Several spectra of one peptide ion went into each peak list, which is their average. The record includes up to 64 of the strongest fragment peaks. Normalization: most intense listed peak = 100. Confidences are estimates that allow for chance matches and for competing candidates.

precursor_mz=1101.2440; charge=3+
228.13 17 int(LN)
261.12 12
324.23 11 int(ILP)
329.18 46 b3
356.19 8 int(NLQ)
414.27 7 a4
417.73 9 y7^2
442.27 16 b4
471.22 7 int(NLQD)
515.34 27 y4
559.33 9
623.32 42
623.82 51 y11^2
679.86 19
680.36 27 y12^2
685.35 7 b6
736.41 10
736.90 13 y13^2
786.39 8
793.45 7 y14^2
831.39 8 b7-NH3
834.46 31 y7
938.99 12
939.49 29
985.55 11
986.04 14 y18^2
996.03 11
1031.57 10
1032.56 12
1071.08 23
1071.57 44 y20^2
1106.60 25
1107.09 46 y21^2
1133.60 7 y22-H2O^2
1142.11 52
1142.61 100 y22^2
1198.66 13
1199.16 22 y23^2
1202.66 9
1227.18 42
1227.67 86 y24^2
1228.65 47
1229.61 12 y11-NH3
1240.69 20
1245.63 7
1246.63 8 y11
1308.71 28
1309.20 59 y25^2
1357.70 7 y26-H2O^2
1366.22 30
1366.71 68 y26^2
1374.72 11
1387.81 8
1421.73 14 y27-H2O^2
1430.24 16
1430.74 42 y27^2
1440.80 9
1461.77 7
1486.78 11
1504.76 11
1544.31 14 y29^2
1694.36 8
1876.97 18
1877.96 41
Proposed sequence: TLNLQDYGIAAGNSANLIILPAEN[Deamidated]GFDALRR [0.98]
Mods: deamidation on N24
Molecular formula: C145H233N41O47
Calculated mass: 3300.7103 Da
Intensity explained: 57%
Backbone bonds with an ion: 17 of 30
From protein: Cytosine deaminase (codA, P25524)
Location: 361-391
Protein's organism: Escherichia coli

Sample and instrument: The sample comes from Escherichia coli. MS/MS fragmentation: HCD.